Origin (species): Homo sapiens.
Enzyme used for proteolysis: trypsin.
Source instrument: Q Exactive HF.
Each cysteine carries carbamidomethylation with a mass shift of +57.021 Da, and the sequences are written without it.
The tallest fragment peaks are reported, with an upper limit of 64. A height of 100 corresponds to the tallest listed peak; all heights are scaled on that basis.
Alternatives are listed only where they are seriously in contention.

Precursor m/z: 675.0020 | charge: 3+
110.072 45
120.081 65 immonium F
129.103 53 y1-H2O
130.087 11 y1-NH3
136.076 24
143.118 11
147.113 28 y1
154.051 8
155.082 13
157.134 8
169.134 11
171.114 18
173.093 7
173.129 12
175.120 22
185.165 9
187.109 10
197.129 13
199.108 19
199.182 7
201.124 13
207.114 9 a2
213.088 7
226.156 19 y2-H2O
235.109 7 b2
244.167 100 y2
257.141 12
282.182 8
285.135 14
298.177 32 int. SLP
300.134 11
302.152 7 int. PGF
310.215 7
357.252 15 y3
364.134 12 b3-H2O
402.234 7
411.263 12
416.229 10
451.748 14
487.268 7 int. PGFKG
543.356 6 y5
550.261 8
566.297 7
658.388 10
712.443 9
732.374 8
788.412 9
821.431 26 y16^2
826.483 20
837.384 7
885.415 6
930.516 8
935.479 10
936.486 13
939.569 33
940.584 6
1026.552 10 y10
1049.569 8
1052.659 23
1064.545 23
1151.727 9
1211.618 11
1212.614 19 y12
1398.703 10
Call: FSM[+15.9949]PGFKGEGPDVDVSLPK [confident, 99%]
Modifications: oxidation on M3 | Chemical formula: C91H139N21O29S | Calculated monoisotopic mass: 2021.9768 Da | Precursor mass error: +3.6 ppm | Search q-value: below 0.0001 | Protein match: Neuroblast differentiation-associated protein AHNAK (AHNAK, Q09666) | Residues: 4788-4806 | Measured neutral mass: 2021.984 Da | Residues whose order the peaks leave open: F1-S2, P4-K7, G8-E9, G10-D14, V15-S16